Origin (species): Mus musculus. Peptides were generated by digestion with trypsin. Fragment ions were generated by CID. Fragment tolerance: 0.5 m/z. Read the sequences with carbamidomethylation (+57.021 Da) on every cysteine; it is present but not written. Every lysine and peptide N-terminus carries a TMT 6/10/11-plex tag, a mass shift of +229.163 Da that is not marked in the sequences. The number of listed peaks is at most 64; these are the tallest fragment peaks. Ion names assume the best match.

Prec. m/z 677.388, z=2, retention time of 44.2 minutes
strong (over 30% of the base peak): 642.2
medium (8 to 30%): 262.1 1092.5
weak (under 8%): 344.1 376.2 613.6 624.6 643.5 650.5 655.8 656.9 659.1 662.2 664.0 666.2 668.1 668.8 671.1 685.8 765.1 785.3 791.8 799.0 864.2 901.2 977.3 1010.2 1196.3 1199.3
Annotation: 262.1 is y(2)+ +SR, 1010.2 is y(10)+, 864.2 is b(8)+, 977.3 is b(9)+ +I, 1092.5 is b(10)+ +D, 668.1 is parent-H2O++
First choice: GGPGGPLVIDSR
Estimated probability: 99%
Lower-ranked matches: none close
Mods: only the fixed ones
Theoretical neutral mass: 1352.7615 Da
Intensity explained: 26%
Backbone bonds with an ion: 4 of 11
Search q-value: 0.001
Measured neutral mass: 1352.761 Da